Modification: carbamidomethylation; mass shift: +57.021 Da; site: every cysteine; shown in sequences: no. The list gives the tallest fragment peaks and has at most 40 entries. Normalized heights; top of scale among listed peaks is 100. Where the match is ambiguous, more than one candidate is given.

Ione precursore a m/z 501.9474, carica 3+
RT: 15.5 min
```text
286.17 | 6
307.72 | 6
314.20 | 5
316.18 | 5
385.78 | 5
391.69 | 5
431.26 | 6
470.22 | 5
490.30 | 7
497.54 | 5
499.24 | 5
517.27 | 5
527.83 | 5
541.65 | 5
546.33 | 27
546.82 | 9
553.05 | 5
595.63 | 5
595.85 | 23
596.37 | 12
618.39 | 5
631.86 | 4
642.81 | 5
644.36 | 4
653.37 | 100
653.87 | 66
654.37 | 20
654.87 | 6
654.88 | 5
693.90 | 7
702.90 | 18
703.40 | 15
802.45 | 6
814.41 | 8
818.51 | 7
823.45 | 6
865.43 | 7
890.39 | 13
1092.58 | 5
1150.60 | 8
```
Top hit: VVDVGSEPRAPKLH
Estimated probability: 99%
Modifications: none
Calculated monoisotopic mass: 1502.8205 Da
Error: -0.1 ppm
Share of listed intensity explained: 41%
Bond coverage: 6 of 13
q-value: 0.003
Taxon: Homo sapiens
Cleavage: one end was not made by the enzyme
Ions assigned: 818.51 [y7]; 546.33 [y10^2]; 595.85 [y11^2]; 653.37 [y12^2]; 702.90 [y13^2]; 314.20 [b3]; 618.39 [b12^2]; 286.17 [a3]

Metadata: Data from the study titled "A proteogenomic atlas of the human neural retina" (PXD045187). The sample derives from Homo sapiens. Recorded for this sample: material: neural retina; clinical group: healthy (no visual impairment). Proteins were subjected to digestion with chymotrypsin. Mass spectrometer used: timsTOF Pro 2. Fragment masses are of low resolution, good to about 0.5 m/z.